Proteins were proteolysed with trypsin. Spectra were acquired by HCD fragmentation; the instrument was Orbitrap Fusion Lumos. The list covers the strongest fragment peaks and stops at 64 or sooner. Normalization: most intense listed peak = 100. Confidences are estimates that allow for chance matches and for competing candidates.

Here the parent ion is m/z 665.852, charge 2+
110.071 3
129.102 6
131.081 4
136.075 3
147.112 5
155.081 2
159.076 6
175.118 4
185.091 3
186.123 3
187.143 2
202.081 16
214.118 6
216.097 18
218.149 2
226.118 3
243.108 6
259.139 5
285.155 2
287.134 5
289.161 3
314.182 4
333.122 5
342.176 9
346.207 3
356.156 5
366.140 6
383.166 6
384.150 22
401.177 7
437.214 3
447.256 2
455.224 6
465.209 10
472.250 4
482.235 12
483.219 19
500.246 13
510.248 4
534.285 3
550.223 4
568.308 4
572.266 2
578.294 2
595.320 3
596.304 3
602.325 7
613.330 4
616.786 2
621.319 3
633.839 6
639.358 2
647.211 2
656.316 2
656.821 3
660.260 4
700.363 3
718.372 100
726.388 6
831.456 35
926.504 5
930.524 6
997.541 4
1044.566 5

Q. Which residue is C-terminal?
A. That is lysine (K).

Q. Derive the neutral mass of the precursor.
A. The m/z less the proton mass (1.00728), all multiplied by 2, is 1329.689 Da.

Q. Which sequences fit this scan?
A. SAGANVIPSSTGAAK
Est. probability: 99%
Competing matches: none in contention

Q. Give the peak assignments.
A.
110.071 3 none
129.102 6 y1-H2O
131.081 4 a2
136.075 3 none
147.112 5 y1
155.081 2 none
159.076 6 b2
175.118 4 none
185.091 3 PS internal
186.123 3 NV-CO internal
187.143 2 none
202.081 16 none
214.118 6 NV internal
216.097 18 b3
218.149 2 y2
226.118 3 none
243.108 6 GAN internal
259.139 5 a4
285.155 2 ANV internal
287.134 5 b4
289.161 3 none
314.182 4 none
333.122 5 none
342.176 9 GANV internal
346.207 3 y4
356.156 5 none
366.140 6 none
383.166 6 b5-H2O
384.150 22 b5-NH3
401.177 7 b5
437.214 3 none
447.256 2 y5
455.224 6 none
465.209 10 none
472.250 4 a6
482.235 12 b6-H2O
483.219 19 b6-NH3
500.246 13 b6
510.248 4 none
534.285 3 y6
550.223 4 none
568.308 4 none
572.266 2 none
578.294 2 none
595.320 3 b7-H2O
596.304 3 b7-NH3
602.325 7 none
613.330 4 b7
616.786 2 none
621.319 3 y7
633.839 6 none
639.358 2 none
647.211 2 none
656.316 2 none
656.821 3 none
660.260 4 none
700.363 3 y8-H2O
718.372 100 y8
726.388 6 none
831.456 35 y9
926.504 5 none
930.524 6 y10
997.541 4 none
1044.566 5 y11

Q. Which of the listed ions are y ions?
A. y1, y2, y4, y5, y6, y7, y8, y9, y10 and y11.

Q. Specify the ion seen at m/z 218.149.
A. The ion at m/z 218.149 is y2, corresponding to the last 2 residues (AK), charge 1+.